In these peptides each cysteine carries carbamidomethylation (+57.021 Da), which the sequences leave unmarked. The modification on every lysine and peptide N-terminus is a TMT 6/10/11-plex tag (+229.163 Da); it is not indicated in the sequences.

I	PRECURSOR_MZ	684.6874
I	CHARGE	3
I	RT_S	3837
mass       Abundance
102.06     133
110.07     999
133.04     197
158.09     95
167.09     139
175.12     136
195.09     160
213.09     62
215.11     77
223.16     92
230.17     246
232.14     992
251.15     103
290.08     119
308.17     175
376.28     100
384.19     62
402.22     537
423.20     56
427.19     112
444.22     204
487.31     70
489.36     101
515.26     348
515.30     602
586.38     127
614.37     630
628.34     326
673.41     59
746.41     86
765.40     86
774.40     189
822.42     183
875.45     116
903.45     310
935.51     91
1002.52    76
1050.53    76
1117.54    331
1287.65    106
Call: GDLVCEVDLGHLAPDGR
How sure: secure
PTMs: only the fixed ones; Calculated mass: 2051.0309 Da; Mass error: +4.6 ppm; Intensity explained: 96%; Backbone bonds with an ion: 14 of 16; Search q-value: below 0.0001; Protein: Prostaglandin reductase-3 (Ptgr3, Q8BGC4); Position in protein: 326-342; Taxon: Mus musculus
Fragment assignments:
102.06: E immonium
110.07: H immonium
133.04: C(cam) immonium
158.09: y1-NH3
167.09: int(GH-CO)
175.12: y1
195.09: int(GH)
213.09: int(PD)
215.11: y2-NH3
223.16: int(HL-CO)
230.17: whole tag
232.14: y2
251.15: int(HL)
290.08: int(CE)
308.17: int(LGH)
402.22: b2
423.20: int(DLGH)
427.19: y4-NH3
444.22: y4
487.31: a3
515.26: y5
515.30: b3
586.38: a4
614.37: b4
628.34: y6
746.41: a5
765.40: y7
774.40: b5
822.42: y8
875.45: a6
903.45: b6
935.51: y9
1002.52: b7
1050.53: y10
1117.54: b8
1287.65: b10

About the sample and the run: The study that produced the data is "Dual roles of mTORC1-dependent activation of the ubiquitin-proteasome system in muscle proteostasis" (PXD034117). The sample was obtained from Mus musculus. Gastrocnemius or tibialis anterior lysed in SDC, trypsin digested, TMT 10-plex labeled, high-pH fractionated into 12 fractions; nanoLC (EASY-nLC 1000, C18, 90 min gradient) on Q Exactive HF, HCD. Recorded for this sample: material: skeletal muscle. Proteins were subjected to digestion with trypsin. What were the spectra measured on? Q Exactive HF.